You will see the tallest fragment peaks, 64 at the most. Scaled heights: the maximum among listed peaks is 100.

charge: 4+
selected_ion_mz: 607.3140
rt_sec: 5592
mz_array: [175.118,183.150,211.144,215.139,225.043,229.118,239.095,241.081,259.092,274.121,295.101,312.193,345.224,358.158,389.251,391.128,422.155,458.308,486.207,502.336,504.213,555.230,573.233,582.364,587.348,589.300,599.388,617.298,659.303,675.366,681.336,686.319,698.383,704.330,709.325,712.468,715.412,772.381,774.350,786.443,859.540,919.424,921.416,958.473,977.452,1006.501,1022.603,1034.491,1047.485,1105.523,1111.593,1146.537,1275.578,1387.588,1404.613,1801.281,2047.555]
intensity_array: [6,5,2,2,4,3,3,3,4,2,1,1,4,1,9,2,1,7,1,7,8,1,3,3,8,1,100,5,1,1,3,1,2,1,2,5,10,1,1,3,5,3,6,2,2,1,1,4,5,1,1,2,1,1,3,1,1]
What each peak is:
599.388	y5
389.251	y3
504.213	b4
502.336	y4
175.118	y1
712.468	y6
1047.485	b9
859.540	y7
617.298	b5
183.150	internal IP-CO
259.092	internal EE
229.118	internal VE
919.424	b8
1404.613	b12
241.081	internal EE-H2O
582.364	y5-NH3
215.139	internal LT
274.121	b2
391.128	internal C[Carbamidomethyl]TE
211.144	internal IP
1146.537	b10
1022.603	y8
686.319	b6-H2O
1275.578	b11
312.193	internal PLT
704.330	b6
422.155	internal EEY
486.207	b4-H2O
1387.588	b12-NH3
589.300	a5
358.158	internal VEE
Proposed peptide: IC[Carbamidomethyl]TELSSQQVEEYFIPLTIR (99%)
Molecular formula: C108H172N26O35S
Calculated mass: 2425.2199 Da
Error: +2.9 ppm
Share of listed intensity explained: 72%
Backbone bonds with an ion: 15 of 19
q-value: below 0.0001
Protein: Protein phosphatase PP2A regulatory subunit A (SMACR_01919, A0A8S8ZHQ9)
Protein's organism: Sordaria macrospora
Observed mass: 2425.227 Da
Order not fixed by the main ion series: I1-C2, T3-E4, S7-Q8, T18-I19

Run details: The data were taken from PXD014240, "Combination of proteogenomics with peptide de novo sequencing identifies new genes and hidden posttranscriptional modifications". The sample was obtained from Sordaria macrospora. Recorded for this sample: strain: R19027 (wild type); genotype: wild type; genome: PRJNA391581; material: mycelium; time: 7 days; medium: BMM liquid medium; method: trypsin digestion, pH 8. Enzyme used for proteolysis: trypsin.